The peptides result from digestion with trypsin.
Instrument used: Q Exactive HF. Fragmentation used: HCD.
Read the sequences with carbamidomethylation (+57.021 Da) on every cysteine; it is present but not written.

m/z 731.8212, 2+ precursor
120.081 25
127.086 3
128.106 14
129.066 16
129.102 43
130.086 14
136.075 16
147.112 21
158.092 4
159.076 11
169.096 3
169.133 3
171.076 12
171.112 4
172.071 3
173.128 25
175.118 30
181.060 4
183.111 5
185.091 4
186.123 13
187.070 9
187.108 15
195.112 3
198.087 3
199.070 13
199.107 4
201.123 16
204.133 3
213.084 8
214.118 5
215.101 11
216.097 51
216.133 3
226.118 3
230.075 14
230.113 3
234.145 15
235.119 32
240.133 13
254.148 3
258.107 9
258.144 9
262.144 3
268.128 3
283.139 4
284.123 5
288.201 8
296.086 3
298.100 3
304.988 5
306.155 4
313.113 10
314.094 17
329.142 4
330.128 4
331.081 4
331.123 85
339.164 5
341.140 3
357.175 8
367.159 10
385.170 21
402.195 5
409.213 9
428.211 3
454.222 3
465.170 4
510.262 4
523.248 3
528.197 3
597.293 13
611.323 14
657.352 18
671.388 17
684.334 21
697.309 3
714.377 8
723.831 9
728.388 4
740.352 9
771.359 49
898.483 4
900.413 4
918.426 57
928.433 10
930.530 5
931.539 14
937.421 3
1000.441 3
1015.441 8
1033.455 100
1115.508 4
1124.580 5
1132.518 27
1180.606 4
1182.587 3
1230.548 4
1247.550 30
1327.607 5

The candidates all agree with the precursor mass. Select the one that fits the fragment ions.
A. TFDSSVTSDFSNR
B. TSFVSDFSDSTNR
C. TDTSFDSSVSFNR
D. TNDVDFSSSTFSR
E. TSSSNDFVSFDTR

TNDVDFSSSTFSR, labeled D.

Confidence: 99%
Peak annotations:
immonium F: 120.081
y1-NH3: 158.092
y1: 175.118
int(DV-CO): 187.108
b2-H2O: 198.087
b2-NH3: 199.070
int(DV): 215.101
b2: 216.097
int(ND): 230.075
b3-H2O: 313.113
b3-NH3: 314.094
int(NDV): 329.142
int(DVD): 330.128
b3: 331.123
y3: 409.213
y4: 510.262
b5-NH3: 528.197
y5: 597.293
y6: 684.334
y7: 771.359
y8-H2O: 900.413
y8: 918.426
y9-H2O: 1015.441
y9: 1033.455
y10-NH3: 1115.508
y10: 1132.518
y11: 1247.550